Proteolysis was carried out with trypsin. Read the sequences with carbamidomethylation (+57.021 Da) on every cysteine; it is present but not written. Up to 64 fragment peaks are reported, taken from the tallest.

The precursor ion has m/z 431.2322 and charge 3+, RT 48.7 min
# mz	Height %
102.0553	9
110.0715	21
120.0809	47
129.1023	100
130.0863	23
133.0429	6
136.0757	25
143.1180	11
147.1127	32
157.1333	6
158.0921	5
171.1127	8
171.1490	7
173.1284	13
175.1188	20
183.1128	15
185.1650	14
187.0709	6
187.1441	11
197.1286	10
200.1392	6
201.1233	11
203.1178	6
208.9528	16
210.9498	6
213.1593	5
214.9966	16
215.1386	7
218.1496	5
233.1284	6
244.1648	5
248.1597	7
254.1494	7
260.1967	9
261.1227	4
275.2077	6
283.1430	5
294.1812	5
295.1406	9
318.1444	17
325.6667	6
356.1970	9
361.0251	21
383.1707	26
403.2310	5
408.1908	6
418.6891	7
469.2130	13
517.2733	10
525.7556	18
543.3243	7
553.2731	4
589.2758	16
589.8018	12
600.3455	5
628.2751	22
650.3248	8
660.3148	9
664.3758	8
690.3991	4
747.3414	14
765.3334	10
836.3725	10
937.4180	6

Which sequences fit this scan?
{"LKLTAHGYCTK": "99%"}

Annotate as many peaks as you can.
147.11 [y_1 +K], 248.16 [y_2 +T], 408.19 [y_3 +C], 628.28 [y_5 +GY], 765.33 [y_6 +H], 383.17 [y_6(2+)], 836.37 [y_7 +A], 418.69 [y_7(2+)], 937.42 [y_8 +T], 469.21 [y_8(2+)], 525.76 [y_9(2+) +L], 589.80 [y_10(2+) +K], 129.10 [y_1-H2O], 130.09 [y_1-NH3], 110.07 [imm H], 133.04 [imm C(cam)], 136.08 [imm Y]

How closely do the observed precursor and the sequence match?
Compared with the calculated m/z (431.2324), the error amounts to -0.5 ppm.